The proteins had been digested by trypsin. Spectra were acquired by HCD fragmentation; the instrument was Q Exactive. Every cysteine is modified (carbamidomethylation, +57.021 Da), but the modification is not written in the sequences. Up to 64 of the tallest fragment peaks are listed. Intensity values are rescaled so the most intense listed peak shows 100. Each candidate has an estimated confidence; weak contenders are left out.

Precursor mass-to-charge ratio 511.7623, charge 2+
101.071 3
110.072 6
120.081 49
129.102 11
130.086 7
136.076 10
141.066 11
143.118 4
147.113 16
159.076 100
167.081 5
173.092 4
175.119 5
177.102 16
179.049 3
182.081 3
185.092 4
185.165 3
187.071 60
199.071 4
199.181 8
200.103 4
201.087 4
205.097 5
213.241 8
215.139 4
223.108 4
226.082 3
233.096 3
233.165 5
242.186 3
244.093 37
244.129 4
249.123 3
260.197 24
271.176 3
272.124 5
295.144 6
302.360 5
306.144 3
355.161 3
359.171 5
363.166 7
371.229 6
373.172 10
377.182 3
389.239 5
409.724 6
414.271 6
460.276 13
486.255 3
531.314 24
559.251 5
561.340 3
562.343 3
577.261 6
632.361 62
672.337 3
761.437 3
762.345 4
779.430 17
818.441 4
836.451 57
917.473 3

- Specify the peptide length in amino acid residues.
  Residue count: 10.

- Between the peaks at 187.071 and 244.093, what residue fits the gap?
  The spacing of 57.022 matches glycine (G), whose residue mass is 57.021.

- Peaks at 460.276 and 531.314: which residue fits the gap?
  They sit 71.038 apart, and that matches alanine (A) (residue mass 71.037).

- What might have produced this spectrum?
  {"DAGFTAAELK": "99%"}

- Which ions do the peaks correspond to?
  120.081 F immonium, 129.102 y1-H2O, 130.086 y1-NH3, 147.113 y1, 159.076 a2, 173.092 TA internal, 177.102 GF-CO internal, 187.071 b2, 201.087 AE internal, 205.097 GF internal, 226.082 b3-H2O, 242.186 y2-H2O, 244.093 b3, 244.129 TAA internal, 249.123 FT internal, 260.197 y2, 272.124 AAE internal, 306.144 GFT internal, 371.229 y3-H2O, 373.172 TAAE internal, 377.182 AGFT internal, 389.239 y3, 409.724 y8-H2O++, 460.276 y4, 531.314 y5, 632.361 y6, 779.430 y7, 818.441 y8-H2O, 836.451 y8